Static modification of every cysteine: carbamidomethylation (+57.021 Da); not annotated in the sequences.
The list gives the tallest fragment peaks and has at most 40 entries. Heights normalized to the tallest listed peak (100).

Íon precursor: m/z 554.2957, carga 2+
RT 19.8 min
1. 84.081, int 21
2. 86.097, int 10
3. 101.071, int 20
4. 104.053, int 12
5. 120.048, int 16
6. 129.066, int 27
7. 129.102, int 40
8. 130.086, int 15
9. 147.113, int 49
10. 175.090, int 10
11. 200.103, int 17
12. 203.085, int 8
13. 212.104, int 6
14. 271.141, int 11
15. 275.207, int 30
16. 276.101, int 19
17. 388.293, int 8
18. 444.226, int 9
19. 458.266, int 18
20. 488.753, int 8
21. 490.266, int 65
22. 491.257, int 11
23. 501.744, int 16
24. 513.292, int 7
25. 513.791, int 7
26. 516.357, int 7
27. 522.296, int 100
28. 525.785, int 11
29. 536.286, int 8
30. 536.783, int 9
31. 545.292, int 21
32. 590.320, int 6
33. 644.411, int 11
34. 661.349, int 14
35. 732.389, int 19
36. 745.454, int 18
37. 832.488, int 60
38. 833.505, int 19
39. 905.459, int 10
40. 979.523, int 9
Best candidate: GAM[+15.9949]STQQIKK
Assignment confidence: confident
Chemical formula: C45H82N14O16S
Precursor mass error: +1.3 ppm
Protein: Alanine--tRNA ligase, cytoplasmic (AARS1, P49588)
Position in protein: 642-651
Organism: Homo sapiens
Annotation: y1 147.113, y2 275.207, y3 388.293, y4 516.357, y5 644.411, y6 745.454, y7 832.488, y8 979.523, y8^2+ 490.266, y9^2+ 525.785, b2 129.066, b3 276.101, y1-H2O 129.102, y1-NH3 130.086, y8-CH4SO^2+ 458.266, b3-CH4SO 212.104, a2 101.071, p-CH4SO^2+ 522.296, p-H2O^2+ 545.292, Imm-K-NH3 84.081, Imm-L/I 86.097, Imm-M 104.053

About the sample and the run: Origin (species): Homo sapiens. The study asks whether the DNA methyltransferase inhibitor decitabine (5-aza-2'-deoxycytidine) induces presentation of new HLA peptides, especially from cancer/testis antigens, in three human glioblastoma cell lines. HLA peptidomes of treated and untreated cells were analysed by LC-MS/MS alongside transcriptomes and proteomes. The sample: material: glioblastoma cell line cells. Fragmentation technique: HCD.